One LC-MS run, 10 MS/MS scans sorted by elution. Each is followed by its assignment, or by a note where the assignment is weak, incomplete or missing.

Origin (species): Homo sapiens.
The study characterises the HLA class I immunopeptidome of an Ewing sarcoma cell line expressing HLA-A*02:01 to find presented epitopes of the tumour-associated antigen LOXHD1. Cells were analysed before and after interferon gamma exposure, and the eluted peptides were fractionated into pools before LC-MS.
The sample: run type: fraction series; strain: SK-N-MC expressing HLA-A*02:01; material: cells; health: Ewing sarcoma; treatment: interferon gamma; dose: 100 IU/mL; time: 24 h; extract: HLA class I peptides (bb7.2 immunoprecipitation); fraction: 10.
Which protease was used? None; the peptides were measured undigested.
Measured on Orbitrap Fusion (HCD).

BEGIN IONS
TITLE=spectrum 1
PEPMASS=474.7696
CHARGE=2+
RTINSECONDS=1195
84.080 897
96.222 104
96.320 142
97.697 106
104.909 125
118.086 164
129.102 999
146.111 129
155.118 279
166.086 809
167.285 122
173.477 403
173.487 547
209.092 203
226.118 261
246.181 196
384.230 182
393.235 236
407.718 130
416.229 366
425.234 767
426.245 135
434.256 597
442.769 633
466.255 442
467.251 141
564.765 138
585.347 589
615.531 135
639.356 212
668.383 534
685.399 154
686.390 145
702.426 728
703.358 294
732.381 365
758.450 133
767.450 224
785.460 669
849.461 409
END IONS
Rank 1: not identified
Neutral mass: 947.525 Da

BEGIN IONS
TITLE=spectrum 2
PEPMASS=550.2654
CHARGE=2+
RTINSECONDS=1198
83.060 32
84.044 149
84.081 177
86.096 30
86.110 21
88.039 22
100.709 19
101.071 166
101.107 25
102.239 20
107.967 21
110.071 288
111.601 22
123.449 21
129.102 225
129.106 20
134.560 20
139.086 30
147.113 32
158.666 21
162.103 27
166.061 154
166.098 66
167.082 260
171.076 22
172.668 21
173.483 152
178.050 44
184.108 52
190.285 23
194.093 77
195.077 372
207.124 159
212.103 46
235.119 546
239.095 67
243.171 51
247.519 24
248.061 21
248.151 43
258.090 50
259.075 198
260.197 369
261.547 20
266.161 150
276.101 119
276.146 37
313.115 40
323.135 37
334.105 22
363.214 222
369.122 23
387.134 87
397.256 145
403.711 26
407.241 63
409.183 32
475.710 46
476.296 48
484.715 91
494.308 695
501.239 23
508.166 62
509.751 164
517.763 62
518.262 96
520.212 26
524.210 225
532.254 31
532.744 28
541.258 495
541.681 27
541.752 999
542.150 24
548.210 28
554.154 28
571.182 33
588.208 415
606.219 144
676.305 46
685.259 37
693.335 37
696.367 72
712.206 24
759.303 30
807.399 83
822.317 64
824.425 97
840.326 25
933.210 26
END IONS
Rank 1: QM(ox)QSDPHKL - confident
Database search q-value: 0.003
Protein: Autism susceptibility gene 2 protein (AUTS2, Q8WXX7)
Neutral mass: 1098.516 Da
Matched peaks: 84.044 = Imm-Q-NH3, 84.081 = Imm-K-NH3, 86.096 = Imm-L/I, 88.039 = Imm-D, 101.071 = a1, 101.107 = Imm-K, 110.071 = Imm-H, 207.124 = internal PH-CO, 212.103 = b2-CH4SO, 235.119 = internal PH, 243.171 = y2-NH3, 258.090 = b2-H2O, 259.075 = b2-NH3, 260.197 = y2, 266.161 = internal HK, 276.101 = b2, 363.214 = internal PHK, 387.134 = b3-NH3, 397.256 = y3, 403.711 = y7-H2O 2+, 475.710 = b8-H2O 2+, 476.296 = y4-H2O, 484.715 = b8 2+, 494.308 = y4, 518.262 = precursor-CH4SO 2+, 541.258 = precursor-H2O 2+, 541.752 = precursor-NH3 2+, 588.208 = b5-H2O, 606.219 = b5, 685.259 = b6-H2O, 696.367 = y6, 807.399 = y7-NH3, 822.317 = b7-H2O, 824.425 = y7, 840.326 = b7

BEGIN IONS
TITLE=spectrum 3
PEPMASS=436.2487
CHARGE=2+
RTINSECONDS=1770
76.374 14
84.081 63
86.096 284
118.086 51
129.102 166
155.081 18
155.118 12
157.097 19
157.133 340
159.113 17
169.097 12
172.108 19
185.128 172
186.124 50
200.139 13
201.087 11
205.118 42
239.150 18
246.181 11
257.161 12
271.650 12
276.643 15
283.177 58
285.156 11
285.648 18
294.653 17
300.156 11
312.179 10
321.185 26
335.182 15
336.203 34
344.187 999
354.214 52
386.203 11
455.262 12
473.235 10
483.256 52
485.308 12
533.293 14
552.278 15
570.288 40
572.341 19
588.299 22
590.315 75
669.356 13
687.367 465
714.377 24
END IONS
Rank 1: ALPGKAESV - probable
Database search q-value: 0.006
Protein: Period circadian protein homolog 2 (PER2, O15055)
Neutral mass: 870.483 Da
Matched peaks: 84.081 = Imm-K-NH3, 86.096 = Imm-L/I, 118.086 = y1, 155.081 = internal PG, 157.133 = a2, 185.128 = b2, 186.124 = internal GK, 200.139 = internal KA, 201.087 = internal AE, 205.118 = y2, 257.161 = internal GKA, 283.177 = internal PGK, 335.182 = y7-H2O 2+, 344.187 = y7 2+, 354.214 = internal PGKA, 386.203 = internal GKAE, 483.256 = internal PGKAE, 533.293 = y5, 570.288 = internal PGKAES, 590.315 = y6, 669.356 = y7-H2O, 687.367 = y7

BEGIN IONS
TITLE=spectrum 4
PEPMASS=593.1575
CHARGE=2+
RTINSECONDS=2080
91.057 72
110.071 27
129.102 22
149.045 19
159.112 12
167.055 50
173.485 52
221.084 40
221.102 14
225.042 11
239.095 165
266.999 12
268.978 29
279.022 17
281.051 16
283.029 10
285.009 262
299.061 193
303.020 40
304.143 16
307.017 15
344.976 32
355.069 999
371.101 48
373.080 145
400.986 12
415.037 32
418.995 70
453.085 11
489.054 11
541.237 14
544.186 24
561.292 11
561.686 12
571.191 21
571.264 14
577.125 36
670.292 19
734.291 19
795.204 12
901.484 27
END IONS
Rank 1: none found
Neutral mass: 1184.300 Da

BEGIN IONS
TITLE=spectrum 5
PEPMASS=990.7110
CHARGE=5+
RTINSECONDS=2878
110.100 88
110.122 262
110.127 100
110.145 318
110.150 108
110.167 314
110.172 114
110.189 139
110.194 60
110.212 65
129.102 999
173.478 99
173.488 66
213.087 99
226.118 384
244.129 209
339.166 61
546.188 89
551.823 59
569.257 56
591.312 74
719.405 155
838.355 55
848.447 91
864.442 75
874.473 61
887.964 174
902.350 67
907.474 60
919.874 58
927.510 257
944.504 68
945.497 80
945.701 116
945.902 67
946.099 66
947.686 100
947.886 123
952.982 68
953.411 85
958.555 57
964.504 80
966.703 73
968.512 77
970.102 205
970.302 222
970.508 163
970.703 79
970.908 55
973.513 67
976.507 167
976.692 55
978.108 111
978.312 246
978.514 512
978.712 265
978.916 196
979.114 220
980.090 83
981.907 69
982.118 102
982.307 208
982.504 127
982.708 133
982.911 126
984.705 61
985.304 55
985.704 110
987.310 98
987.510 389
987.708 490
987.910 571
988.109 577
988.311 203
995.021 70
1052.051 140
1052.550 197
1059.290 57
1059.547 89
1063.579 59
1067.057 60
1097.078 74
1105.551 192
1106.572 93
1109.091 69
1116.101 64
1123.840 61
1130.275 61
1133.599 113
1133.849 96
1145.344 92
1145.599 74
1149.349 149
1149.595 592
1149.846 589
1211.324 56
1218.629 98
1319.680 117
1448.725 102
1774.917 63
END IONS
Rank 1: none found
Neutral mass: 4948.519 Da

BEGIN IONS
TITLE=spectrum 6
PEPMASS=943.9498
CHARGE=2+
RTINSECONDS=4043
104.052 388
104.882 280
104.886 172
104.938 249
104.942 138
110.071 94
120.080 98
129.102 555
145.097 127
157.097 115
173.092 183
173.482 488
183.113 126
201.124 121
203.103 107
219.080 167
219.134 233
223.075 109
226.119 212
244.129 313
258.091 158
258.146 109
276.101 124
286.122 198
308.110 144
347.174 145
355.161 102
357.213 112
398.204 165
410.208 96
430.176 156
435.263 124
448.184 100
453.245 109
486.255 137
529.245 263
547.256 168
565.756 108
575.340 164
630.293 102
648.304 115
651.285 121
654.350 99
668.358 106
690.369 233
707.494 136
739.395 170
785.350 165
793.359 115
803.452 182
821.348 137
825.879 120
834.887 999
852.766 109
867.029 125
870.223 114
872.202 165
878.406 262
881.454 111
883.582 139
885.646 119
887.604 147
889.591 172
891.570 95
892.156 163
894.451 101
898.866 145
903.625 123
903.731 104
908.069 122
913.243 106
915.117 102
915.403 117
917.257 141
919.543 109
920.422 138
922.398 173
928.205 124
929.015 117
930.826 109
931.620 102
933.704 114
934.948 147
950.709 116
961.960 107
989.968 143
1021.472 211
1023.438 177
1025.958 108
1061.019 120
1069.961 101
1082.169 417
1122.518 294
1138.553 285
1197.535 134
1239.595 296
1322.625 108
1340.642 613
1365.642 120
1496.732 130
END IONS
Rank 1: unidentified
Neutral mass: 1885.885 Da

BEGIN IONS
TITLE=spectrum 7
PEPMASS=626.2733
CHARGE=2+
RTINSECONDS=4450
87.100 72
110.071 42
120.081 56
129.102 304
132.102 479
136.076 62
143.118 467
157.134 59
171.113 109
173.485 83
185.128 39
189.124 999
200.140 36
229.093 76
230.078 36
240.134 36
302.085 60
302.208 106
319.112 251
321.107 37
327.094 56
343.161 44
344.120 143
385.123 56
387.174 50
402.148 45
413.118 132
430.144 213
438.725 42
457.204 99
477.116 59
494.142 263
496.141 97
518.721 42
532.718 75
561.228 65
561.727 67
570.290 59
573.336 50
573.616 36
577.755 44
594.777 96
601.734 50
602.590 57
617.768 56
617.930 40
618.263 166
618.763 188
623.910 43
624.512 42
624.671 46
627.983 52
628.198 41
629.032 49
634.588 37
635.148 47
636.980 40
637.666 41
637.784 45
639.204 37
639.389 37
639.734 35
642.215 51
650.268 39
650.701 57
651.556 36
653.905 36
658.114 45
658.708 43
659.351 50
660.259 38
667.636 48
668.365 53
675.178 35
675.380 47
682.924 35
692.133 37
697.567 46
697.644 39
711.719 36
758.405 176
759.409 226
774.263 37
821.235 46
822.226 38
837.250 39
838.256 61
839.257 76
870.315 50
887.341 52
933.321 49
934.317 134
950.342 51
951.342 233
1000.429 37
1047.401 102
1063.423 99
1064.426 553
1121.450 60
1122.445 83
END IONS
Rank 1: no peptide assigned
Neutral mass: 1250.532 Da

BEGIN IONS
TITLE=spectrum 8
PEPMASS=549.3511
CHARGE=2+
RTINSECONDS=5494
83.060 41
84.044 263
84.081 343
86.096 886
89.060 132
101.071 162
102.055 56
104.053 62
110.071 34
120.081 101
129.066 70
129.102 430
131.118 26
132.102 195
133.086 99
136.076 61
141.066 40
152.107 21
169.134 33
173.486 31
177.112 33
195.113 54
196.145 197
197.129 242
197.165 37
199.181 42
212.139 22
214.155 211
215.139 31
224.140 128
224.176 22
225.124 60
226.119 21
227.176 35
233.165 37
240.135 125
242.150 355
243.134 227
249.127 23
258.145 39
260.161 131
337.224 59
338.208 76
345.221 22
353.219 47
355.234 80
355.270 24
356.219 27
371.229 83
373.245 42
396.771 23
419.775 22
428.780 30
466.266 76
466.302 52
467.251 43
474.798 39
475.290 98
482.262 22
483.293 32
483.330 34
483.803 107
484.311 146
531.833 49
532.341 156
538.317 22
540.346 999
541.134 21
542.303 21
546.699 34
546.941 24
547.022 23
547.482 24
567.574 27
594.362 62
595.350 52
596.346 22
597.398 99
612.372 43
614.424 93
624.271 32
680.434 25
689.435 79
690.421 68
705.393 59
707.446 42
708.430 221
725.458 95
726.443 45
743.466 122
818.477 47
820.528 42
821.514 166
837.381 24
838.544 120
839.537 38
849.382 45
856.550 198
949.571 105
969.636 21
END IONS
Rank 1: KEILQIIQL - confident
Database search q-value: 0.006
Protein: Xyloside xylosyltransferase 1 (XXYLT1, Q8NBI6)
Neutral mass: 1096.688 Da
Matched peaks: 84.044 = Imm-E-H2O, 84.081 = Imm-K-NH3, 86.096 = Imm-L/I, 101.071 = Imm-Q, 102.055 = Imm-E, 132.102 = y1, 199.181 = internal IL-CO, 227.176 = internal IL, 240.135 = b2-H2O, 242.150 = y2-H2O, 243.134 = y2-NH3, 258.145 = b2, 260.161 = y2, 353.219 = b3-H2O, 355.234 = y3-H2O, 356.219 = y3-NH3, 371.229 = b3, 373.245 = y3, 419.775 = b7 2+, 466.302 = b4-H2O, 474.798 = b8-H2O 2+, 475.290 = b8-NH3 2+, 483.293 = internal QIIQ, 483.803 = b8 2+, 484.311 = b4, 540.346 = precursor-H2O 2+, 594.362 = b5-H2O, 595.350 = b5-NH3, 612.372 = b5, 707.446 = b6-H2O, 708.430 = b6-NH3, 725.458 = b6, 820.528 = b7-H2O, 821.514 = b7-NH3, 838.544 = b7, 949.571 = b8-NH3

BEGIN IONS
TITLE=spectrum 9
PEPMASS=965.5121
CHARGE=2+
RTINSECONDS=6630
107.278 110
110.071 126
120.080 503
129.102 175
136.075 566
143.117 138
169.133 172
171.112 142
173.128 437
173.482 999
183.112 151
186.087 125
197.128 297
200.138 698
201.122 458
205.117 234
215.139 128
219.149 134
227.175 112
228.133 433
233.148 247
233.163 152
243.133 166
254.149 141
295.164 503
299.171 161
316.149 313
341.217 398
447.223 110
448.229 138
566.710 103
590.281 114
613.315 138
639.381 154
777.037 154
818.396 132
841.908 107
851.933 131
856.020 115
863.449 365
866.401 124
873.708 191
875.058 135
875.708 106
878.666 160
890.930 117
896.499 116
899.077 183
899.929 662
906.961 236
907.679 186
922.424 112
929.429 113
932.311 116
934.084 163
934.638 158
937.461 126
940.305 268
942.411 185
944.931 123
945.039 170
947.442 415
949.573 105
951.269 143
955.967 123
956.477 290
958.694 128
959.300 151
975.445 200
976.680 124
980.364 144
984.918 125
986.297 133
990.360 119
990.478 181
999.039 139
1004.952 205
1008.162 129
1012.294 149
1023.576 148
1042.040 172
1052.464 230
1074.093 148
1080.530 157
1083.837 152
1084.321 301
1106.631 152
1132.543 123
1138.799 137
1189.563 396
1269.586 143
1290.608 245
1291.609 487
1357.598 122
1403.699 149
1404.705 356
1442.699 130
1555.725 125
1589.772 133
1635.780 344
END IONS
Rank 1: no confident match
Neutral mass: 1929.010 Da

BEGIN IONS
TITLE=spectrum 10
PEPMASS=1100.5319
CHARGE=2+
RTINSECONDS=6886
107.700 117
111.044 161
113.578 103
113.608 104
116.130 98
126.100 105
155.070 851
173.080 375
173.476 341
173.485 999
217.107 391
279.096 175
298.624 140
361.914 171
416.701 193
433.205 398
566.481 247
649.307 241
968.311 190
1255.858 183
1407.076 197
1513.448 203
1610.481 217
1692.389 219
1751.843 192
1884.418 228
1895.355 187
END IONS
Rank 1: unknown
Neutral mass: 2199.049 Da